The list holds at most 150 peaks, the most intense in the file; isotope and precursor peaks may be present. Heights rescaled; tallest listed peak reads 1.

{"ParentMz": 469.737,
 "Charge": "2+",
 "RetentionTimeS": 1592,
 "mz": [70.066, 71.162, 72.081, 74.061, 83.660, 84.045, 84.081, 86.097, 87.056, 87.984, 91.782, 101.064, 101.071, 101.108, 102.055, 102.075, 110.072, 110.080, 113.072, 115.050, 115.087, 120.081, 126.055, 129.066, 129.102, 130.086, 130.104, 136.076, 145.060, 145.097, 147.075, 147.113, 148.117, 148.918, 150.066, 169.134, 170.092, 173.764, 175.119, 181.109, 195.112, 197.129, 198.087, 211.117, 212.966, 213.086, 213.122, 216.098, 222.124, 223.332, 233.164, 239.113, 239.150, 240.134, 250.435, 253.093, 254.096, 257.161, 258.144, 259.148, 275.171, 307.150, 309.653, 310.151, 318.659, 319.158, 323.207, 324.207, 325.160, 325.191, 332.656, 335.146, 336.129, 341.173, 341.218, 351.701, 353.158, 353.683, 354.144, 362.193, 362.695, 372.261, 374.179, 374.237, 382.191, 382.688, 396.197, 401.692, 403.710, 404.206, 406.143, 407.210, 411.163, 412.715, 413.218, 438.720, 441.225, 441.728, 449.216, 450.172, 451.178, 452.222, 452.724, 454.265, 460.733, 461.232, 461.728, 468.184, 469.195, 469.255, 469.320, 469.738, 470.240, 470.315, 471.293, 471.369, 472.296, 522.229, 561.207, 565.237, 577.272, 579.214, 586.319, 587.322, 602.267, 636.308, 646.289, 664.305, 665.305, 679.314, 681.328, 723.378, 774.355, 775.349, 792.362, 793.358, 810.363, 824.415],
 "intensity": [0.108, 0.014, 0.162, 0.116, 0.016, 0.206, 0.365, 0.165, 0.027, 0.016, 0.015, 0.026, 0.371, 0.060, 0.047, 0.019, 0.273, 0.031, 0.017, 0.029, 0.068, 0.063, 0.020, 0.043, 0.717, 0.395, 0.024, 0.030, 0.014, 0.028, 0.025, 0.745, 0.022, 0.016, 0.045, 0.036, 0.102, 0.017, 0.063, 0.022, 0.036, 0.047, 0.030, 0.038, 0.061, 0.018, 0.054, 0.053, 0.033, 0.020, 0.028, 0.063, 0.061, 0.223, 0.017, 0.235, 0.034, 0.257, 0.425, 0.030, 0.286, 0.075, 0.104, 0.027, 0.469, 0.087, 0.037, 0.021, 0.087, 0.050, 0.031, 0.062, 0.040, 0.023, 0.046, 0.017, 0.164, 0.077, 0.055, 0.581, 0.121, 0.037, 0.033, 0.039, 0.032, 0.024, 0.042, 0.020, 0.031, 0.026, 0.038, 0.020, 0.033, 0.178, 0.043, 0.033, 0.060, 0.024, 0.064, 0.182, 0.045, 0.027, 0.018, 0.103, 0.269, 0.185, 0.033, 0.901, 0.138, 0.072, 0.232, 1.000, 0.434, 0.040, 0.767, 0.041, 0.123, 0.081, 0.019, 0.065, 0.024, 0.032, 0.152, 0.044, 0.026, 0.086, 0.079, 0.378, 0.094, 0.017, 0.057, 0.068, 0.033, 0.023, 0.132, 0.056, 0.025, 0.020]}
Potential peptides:
- GGTHDPVQK: 0.99
PTMs: none
Elemental formula: C39H63N13O14
Calculated monoisotopic mass: 937.4617 Da
Share of listed intensity explained: 65%
From protein: Carboxylic ester hydrolase (BREH1, F6RL89)
Organism: Bos taurus
Neutral mass: 937.459 Da
Cleavage: one end was not made by the enzyme
Residues the ladder does not order: D5-P6
Peak assignments: 147.113 is y1 | 275.171 is y2 | 374.237 is y3 | 586.319 is y5 | 723.378 is y6 | 362.193 is y6²⁺ | 412.715 is y7²⁺ | 441.225 is y8²⁺ | 115.050 is b2 | 216.098 is b3 | 353.158 is b4 | 565.237 is b6 | 664.305 is b7 | 332.656 is b7²⁺ | 792.362 is b8 | 129.102 is y1-H2O | 130.086 is y1-NH3 | 257.161 is y2-H2O | 258.144 is y2-NH3 | 454.265 is y4-NH3 | 353.683 is y6-NH3²⁺ | 403.710 is y7-H2O²⁺ | 404.206 is y7-NH3²⁺ | 198.087 is b3-H2O | 335.146 is b4-H2O | 450.172 is b5-H2O | 646.289 is b7-H2O | 774.355 is b8-H2O | 87.056 is a2 | 325.160 is a4 | 636.308 is a7 | 460.733 is parent-H2O²⁺ | 469.738 is parent²⁺ | 169.134 is internal PV-CO | 197.129 is internal PV | 211.117 is internal TH-CO | 213.086 is internal DP | 239.113 is internal TH | 253.093 is internal HD | 336.129 is internal THD-H2O | 354.144 is internal THD | 411.163 is internal GTHD | 449.216 is internal HDPV | 70.066 is immonium P | 72.081 is immonium V | 74.061 is immonium T | 84.045 is immonium Q-NH3 | 84.081 is immonium K-NH3 | 101.071 is immonium Q | 101.108 is immonium K | 110.072 is immonium H | 102.075 is immonium Q M+1 | 130.104 is y1-H2O M+1 | 148.117 is y1 M+1 | 254.096 is internal HD M+1 | 259.148 is y2-NH3 M+1 | 362.695 is y6²⁺ M+1 | 413.218 is y7²⁺ M+1 | 441.728 is y8²⁺ M+1 | 451.178 is b5-H2O M+1 | 461.232 is parent-H2O²⁺ M+1 | 470.240 is parent²⁺ M+1 | 587.322 is y5 M+1 | 665.305 is b7 M+1

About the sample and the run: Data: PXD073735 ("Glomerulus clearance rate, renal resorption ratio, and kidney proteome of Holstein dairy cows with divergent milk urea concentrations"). The sample analysed here came from Bos taurus. Conditions of this sample: strain: German Holstein; material: kidney cortex and medulla; medium: total mixed ration, 15% crude protein. The proteins had been digested by trypsin. The peptides were measured on Q Exactive HF.